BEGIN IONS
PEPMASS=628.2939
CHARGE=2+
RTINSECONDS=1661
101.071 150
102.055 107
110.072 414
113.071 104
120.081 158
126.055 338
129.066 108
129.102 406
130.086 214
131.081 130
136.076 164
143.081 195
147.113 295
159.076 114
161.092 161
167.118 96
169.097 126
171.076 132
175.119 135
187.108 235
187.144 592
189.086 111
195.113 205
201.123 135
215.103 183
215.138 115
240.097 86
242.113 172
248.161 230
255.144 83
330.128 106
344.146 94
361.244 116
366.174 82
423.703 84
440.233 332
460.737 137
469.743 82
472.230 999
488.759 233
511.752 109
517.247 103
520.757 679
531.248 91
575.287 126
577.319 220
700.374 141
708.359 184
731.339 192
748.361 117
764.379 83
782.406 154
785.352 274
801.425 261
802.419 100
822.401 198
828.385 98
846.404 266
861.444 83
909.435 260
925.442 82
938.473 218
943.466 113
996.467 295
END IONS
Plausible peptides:
  ASTSSNMSEITK - 0.99
PTMs: none
Formula: C49H86N14O22S
Precursor mass error: -2.3 ppm
Protein match: Protein Aatf (Aatf, Q9VM95)
Organism: Drosophila melanogaster
Precursor neutral mass: 1254.573 Da
Matched peaks:
129.102: y1-H2O
147.113: y1
996.467: y9
909.435: y8
248.161: y2
577.319: y5
130.086: y1-NH3
822.401: y7
708.359: y6
242.113: b3-H2O
131.081: a2
361.244: y3
159.076: b2
102.055: imm. E

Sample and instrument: Species sampled: Drosophila melanogaster. The digest was prepared with trypsin. Run on Q Exactive, fragmented with HCD.